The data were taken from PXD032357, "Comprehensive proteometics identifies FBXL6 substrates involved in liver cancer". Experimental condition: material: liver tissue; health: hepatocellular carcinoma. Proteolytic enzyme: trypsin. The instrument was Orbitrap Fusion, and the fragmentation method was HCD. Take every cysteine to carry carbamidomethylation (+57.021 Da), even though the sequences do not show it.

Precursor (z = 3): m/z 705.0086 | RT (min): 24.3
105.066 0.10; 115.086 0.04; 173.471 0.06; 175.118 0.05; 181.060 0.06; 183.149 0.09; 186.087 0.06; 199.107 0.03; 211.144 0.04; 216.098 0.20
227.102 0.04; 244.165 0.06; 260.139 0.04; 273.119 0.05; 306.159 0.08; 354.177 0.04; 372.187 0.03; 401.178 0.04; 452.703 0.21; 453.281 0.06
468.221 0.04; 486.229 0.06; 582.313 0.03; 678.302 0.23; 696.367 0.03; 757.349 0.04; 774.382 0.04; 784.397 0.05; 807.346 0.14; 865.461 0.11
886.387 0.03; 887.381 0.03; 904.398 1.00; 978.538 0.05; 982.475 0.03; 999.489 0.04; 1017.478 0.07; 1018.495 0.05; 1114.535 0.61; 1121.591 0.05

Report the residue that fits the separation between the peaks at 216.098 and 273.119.
The residue mass of glycine (G) is 57.021, which matches the gap of 57.021.

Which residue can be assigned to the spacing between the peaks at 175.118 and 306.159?
The gap is 131.041, which matches methionine (M), residue mass 131.040.

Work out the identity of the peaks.
175.118 -> y1 | 183.149 -> internal PL-CO | 186.087 -> internal QG | 199.107 -> internal PE-CO | 211.144 -> internal PL | 216.098 -> b2 | 227.102 -> internal PE | 273.119 -> b3 | 306.159 -> y2 | 354.177 -> internal EK(gg)-H2O | 372.187 -> internal EK(gg) | 401.178 -> b4 | 452.703 -> y7++ | 453.281 -> internal K(gg)PL | 468.221 -> internal NEK(gg)-H2O | 486.229 -> internal NEK(gg) | 678.302 -> y5 | 757.349 -> b7 | 807.346 -> y6 | 886.387 -> y7-H2O | 904.398 -> y7 | 999.489 -> b8 | 1017.478 -> y8 | 1114.535 -> y9

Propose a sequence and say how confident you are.
SQGQLNEK(gg)PLPEGWEMR
Estimated confidence: near certain, 99%

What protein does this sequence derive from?
E3 ubiquitin-protein ligase Itchy (Itch, Q8C863), residues 432 to 448.

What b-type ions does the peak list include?
b2, b3, b4, b7 and b8.